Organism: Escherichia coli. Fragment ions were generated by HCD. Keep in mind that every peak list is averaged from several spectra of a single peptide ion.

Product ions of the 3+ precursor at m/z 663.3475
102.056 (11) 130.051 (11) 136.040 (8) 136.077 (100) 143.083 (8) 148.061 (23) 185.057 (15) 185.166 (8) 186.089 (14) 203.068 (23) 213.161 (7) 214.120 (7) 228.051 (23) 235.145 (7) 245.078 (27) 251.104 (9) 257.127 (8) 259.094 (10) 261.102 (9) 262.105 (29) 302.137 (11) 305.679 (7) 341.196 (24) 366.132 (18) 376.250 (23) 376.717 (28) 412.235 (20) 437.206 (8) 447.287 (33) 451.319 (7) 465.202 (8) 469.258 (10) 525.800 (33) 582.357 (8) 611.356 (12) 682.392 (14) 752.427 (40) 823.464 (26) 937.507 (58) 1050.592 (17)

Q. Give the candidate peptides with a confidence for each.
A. [iTRAQ8plex]-AAYAAANLLVSDYVNE
Match confidence: 99%

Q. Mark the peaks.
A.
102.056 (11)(imm. E) 130.051 (11)(y1-H2O) 136.040 (8)(unassigned) 136.077 (100)(imm. Y) 143.083 (8)(int AA) 148.061 (23)(y1) 185.057 (15)(int SD-H2O) 185.166 (8)(int LV-CO) 186.089 (14)(int AN) 203.068 (23)(int SD) 213.161 (7)(int LV) 214.120 (7)(int VN) 228.051 (23)(unassigned) 235.145 (7)(unassigned) 245.078 (27)(y2-NH3) 251.104 (9)(unassigned) 257.127 (8)(int AAN) 259.094 (10)(unassigned) 261.102 (9)(unassigned) 262.105 (29)(y2) 302.137 (11)(int VSD) 305.679 (7)(unassigned) 341.196 (24)(unassigned) 366.132 (18)(int SDY) 376.250 (23)(b1) 376.717 (28)(unassigned) 412.235 (20)(unassigned) 437.206 (8)(unassigned) 447.287 (33)(b2) 451.319 (7)(unassigned) 465.202 (8)(int VSDY) 469.258 (10)(unassigned) 525.800 (33)(unassigned) 582.357 (8)(a3) 611.356 (12)(unassigned) 682.392 (14)(unassigned) 752.427 (40)(b5) 823.464 (26)(b6) 937.507 (58)(b7) 1050.592 (17)(b8)

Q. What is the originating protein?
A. UPF0253 protein YaeP (yaeP, P0A8K5), residues 51 to 66.

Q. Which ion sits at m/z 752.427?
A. m/z 752.427 = b5; the first 5 residues (AAYAA), charge 1+.

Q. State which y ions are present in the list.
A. y1 and y2.

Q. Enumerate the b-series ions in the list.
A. b1, b2, b5, b6, b7 and b8.